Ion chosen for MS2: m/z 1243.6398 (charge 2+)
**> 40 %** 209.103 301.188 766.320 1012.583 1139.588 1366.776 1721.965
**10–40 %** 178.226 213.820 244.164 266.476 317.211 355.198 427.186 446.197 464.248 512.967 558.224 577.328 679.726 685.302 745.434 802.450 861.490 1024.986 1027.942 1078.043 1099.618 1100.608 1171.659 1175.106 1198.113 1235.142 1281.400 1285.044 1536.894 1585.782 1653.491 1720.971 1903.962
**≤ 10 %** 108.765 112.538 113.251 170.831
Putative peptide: HAPAEEMPEKPVASPLGPALYGPK
Posterior probability: 99%
Close rivals: -
Mods: none; Monoisotopic mass: 2485.2675 Da; Error: -1.0 ppm; Matched intensity: 64%; Bond coverage: 12 of 23; Observed mass: 2485.265 Da; Stretches of unproven order: P3-M7, P8-K10, P11-A13, P15-L16, P18-A19, P23-K24
Fragment annotation: {"209.103": "b_2", "244.164": "y_2", "301.188": "y_3", "355.198": "int PEK", "427.186": "int PAEE", "464.248": "y_4", "558.224": "int PAEEM", "577.328": "y_5", "745.434": "y_7", "766.320": "b_7", "802.450": "y_8", "1012.583": "y_10", "1099.618": "y_11", "1139.588": "y_22^2", "1175.106": "y_23^2", "1235.142": "parent-17^2", "1366.776": "y_14", "1720.971": "y_17", "1721.965": "y_17 iso1"}

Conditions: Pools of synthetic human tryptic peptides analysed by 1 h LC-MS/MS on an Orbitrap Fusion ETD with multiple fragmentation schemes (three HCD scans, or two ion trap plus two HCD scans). Experimental condition: run type: standard. The spectra were recorded with HCD fragmentation. These are synthetic peptides, not a digest.